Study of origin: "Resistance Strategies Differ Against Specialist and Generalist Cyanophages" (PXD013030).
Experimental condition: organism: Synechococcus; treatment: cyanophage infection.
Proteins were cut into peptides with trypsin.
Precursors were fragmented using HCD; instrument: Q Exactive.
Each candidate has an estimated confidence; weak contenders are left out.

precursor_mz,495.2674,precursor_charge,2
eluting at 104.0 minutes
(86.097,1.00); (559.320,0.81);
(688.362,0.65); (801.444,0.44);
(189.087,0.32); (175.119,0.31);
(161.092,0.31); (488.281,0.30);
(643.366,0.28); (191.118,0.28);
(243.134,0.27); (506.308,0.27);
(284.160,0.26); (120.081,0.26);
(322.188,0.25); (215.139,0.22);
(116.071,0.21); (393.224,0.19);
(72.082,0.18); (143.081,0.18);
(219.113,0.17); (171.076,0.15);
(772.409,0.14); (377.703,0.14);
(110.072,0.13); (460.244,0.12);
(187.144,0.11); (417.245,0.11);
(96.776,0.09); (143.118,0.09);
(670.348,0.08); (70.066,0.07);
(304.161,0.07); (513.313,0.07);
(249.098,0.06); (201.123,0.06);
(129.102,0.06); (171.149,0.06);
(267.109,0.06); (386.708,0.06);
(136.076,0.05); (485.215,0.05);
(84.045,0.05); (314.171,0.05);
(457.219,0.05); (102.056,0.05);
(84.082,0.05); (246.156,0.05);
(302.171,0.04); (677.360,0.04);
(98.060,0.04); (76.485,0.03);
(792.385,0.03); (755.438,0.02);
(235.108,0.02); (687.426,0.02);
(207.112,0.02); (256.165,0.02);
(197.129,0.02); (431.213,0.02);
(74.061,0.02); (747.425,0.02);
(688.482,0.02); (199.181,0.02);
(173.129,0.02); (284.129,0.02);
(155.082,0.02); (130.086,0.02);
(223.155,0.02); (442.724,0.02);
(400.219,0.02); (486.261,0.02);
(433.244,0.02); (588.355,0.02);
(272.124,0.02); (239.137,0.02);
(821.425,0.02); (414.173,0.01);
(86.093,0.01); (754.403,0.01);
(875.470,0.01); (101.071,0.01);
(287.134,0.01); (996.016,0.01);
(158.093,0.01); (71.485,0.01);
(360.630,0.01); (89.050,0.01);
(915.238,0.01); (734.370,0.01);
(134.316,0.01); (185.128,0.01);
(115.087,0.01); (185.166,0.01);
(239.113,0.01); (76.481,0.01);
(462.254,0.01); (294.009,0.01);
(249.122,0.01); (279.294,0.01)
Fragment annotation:
m/z 175.119: y1
m/z 304.161: y2
m/z 417.245: y3
m/z 488.281: y4
m/z 559.320: y5
m/z 688.362: y6
m/z 801.444: y7
m/z 189.087: b2
m/z 302.171: b3
m/z 431.213: b4
m/z 158.093: y1-NH3
m/z 287.134: y2-NH3
m/z 400.219: y3-NH3
m/z 670.348: y6-H2O
m/z 171.076: b2-H2O
m/z 284.160: b3-H2O
m/z 161.092: a2
m/z 486.261: precursor-H2O 2+
m/z 115.087: int. AA-CO
m/z 143.081: int. AA
m/z 185.128: int. AL
m/z 187.144: int. TL-CO
m/z 197.129: int. TL-H2O
m/z 215.139: int. TL
m/z 243.134: int. LE
m/z 256.165: int. AAL
m/z 272.124: int. EAA
m/z 314.171: int. LEA
m/z 74.061: immonium T
m/z 84.045: immonium E-H2O
m/z 86.097: immonium L/I
m/z 102.056: immonium E
Candidate peptides:
* STLEAALER (very high)
Modified residues: none | Formula: C41H72N12O16 | Error: +1.3 ppm | Explained intensity: 58% | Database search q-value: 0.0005
Probably mixed in: AFEHIFAR, charge 2, m/z 495.76; its peaks: b2 219.113, y2 246.156, y3 393.224, b4 485.215, y4 506.308, y5 643.366, y6 772.409